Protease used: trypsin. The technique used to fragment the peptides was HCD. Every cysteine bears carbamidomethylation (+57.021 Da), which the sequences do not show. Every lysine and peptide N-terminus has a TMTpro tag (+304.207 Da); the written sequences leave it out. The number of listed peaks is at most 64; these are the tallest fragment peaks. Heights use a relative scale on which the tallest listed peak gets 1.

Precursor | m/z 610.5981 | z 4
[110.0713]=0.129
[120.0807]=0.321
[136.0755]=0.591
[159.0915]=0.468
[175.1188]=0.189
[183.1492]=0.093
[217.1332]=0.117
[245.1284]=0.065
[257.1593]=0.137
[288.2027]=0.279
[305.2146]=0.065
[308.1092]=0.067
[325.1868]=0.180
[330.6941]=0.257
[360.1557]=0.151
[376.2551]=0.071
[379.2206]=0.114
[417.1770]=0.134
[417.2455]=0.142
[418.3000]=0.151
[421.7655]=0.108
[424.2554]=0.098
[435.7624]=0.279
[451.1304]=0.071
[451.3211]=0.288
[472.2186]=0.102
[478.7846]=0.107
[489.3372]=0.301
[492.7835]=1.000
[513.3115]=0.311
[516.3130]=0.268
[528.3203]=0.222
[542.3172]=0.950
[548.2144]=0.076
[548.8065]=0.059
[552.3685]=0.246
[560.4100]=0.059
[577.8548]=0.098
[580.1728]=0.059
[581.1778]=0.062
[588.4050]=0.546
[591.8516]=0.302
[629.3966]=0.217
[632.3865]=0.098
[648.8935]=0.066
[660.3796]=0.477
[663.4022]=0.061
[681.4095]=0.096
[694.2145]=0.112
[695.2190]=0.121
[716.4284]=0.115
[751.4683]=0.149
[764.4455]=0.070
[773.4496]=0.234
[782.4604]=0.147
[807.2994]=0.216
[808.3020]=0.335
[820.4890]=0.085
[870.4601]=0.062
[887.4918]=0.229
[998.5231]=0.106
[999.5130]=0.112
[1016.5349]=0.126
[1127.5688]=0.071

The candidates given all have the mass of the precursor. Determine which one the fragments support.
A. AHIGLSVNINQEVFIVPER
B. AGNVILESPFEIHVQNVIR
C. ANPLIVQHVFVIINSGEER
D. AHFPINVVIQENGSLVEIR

D. b and y ions that find a matching peak: 4 for A, 3 for B, 4 for C and 19 for D.

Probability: 0.99
What each peak is: 175.1188: y1+, 288.2027: y2+, 417.2455: y3+, 516.3130: y4+, 629.3966: y5+, 716.4284: y6+, 773.4496: y7+, 887.4918: y8+, 1016.5349: y9+, 376.2551: b1+, 513.3115: b2+, 257.1593: b2++, 660.3796: b3+, 330.6941: b3++, 379.2206: b4++, 435.7624: b5++, 492.7835: b6++, 542.3172: b7++, 591.8516: b8++, 870.4601: y8-NH3+, 998.5231: y9-H2O+, 999.5130: y9-NH3+, 1127.5688: y10-NH3+, 632.3865: a3+, 217.1332: FP-CO internal, 245.1284: FP internal, 325.1868: PIN internal, 424.2554: PINV internal, 110.0713: imm H, 120.0807: imm F, 305.2146: whole tag